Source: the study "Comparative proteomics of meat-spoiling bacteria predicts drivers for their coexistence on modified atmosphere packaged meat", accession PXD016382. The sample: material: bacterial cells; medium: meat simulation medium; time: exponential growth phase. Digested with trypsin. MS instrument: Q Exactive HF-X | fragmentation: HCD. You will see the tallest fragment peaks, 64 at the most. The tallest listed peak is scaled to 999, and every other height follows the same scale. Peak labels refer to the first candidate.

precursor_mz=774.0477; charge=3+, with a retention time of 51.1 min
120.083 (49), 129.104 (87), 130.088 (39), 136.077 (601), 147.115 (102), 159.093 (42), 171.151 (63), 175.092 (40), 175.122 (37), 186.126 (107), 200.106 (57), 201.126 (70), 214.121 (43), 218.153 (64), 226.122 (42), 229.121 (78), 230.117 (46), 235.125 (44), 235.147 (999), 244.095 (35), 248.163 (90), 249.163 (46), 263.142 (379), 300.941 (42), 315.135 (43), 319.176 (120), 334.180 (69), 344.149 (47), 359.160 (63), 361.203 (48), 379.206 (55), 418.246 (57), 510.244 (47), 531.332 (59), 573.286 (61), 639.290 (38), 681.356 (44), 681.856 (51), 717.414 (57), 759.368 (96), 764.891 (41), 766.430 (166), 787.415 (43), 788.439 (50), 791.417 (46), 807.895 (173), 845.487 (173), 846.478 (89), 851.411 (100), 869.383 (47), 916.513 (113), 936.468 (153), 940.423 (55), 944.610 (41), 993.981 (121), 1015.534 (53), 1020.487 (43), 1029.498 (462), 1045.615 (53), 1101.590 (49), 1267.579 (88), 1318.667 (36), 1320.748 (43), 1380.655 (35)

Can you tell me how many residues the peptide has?
21 residues in total.

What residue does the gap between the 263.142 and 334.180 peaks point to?
That is a gap of 71.038, so it matches alanine (A) (residue mass 71.037).

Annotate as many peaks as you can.
y1-H2O 129.104, y1-NH3 130.088, imm(Y) 136.077, y1 147.115, int. AQ 200.106, int. IS 201.126, a2 235.147, int. ADG 244.095, y2 248.163, b2 263.142, b3 334.180, y3 379.206, y4 510.244, y5 639.290, b13-H2O^2 681.856, y13^2 759.368, y14^2 807.895, y15^2 851.411, y7 869.383, y17^2 936.468, y8 940.423, y18^2 993.981, y19-H2O^2 1020.487, y19^2 1029.498, y11 1267.579, y12 1380.655

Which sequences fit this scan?
YVADGISPHLAQQATEEMMTK (high)

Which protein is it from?
VIT family protein (KII88_09415, A0AB35G1Y1, Leuconostoc gelidum), residues 100 to 120 (shared; other genes: 1).

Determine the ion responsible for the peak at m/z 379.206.
For m/z 379.206, the assignment is y3: the last 3 residues (MTK), charge 1+.

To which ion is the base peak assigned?
The annotation at m/z 235.147 is a2, which stands for the first 2 residues (YV), charge 1+, minus CO.

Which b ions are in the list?
b2 and b3.